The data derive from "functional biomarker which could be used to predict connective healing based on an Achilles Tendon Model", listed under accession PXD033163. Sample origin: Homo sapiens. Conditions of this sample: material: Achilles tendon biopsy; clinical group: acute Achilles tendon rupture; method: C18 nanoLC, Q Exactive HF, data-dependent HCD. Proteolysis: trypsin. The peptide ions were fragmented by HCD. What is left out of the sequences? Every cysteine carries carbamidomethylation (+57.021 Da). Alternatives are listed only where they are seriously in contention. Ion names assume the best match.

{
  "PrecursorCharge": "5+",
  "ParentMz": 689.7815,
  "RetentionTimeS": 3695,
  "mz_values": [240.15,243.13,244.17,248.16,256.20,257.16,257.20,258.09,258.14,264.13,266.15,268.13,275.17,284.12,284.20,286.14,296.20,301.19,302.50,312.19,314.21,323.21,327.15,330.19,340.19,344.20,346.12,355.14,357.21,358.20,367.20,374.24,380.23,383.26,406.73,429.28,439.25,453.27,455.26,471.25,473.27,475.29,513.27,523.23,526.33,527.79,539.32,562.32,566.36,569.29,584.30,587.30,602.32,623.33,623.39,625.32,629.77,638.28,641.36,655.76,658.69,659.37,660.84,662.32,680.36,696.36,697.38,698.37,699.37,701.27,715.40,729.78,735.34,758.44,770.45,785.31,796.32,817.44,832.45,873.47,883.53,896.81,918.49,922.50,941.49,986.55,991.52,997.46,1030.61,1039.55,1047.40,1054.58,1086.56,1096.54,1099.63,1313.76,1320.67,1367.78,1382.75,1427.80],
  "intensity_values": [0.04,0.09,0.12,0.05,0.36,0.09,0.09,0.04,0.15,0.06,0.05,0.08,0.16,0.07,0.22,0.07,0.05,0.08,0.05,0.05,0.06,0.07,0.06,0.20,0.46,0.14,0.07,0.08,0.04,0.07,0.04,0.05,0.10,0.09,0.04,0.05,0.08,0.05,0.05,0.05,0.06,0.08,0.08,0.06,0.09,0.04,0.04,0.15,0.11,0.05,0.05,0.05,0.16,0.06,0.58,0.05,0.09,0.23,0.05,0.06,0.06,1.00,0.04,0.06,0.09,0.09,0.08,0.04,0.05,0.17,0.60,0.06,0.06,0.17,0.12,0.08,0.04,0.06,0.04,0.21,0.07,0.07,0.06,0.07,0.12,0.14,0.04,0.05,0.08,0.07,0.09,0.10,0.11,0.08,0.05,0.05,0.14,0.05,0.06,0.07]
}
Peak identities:
m/z 275.17: y2 +QK
m/z 374.24: y3 +V
m/z 475.29: y4 +T
m/z 562.32: y5 +S
m/z 659.37: y6 +P
m/z 330.19: y6++
m/z 758.44: y7 +V
m/z 873.47: y8 +D
m/z 986.55: y9 +L
m/z 1099.63: y10 +I
m/z 1382.75: y13 +GPE
m/z 922.50: y17++
m/z 1039.55: y19++ +PH
m/z 257.20: b2 +KK
m/z 473.27: b4 +TD
m/z 602.32: b5 +E
m/z 715.40: b6 +L
m/z 358.20: b6++
m/z 406.73: b7++ +P
m/z 941.49: b8 +Q[Deamidated]
m/z 471.25: b8++
m/z 1054.58: b9 +L
m/z 527.79: b9++
m/z 1367.78: b12 +VTL
m/z 257.16: y2-H2O
m/z 258.14: y2-NH3
m/z 357.21: y3-NH3
m/z 641.36: y6-H2O
m/z 455.26: b4-H2O
m/z 584.30: b5-H2O
m/z 697.38: b6-H2O
m/z 698.37: b6-NH3
m/z 268.13: int. PST-H2O
m/z 284.12: int. GPE
m/z 286.14: int. PST
m/z 296.20: int. LVT-H2O
m/z 312.19: int. TLP
m/z 314.21: int. LVT
m/z 340.19: int. ELP
m/z 346.12: int. TDE
m/z 439.25: int. PQ[Deamidated]LV
m/z 453.27: int. LPQ[Deamidated]L
m/z 513.27: int. PSTVQ
m/z 696.36: int. PHPNLH
Proposed peptide: KKTDELPQ[Deamidated]LVTLPHPNLHGPEILDVPSTVQK
Match confidence: 98%
Other contenders: none
PTMs: deamidation on Q8; Elemental formula: C155H254N40O48; Monoisotopic mass: 3443.8664 Da; Mass error: +1.4 ppm; Explained intensity: 52%; Bonds covered: 19 of 30; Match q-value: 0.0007; Measured neutral mass: 3443.871 Da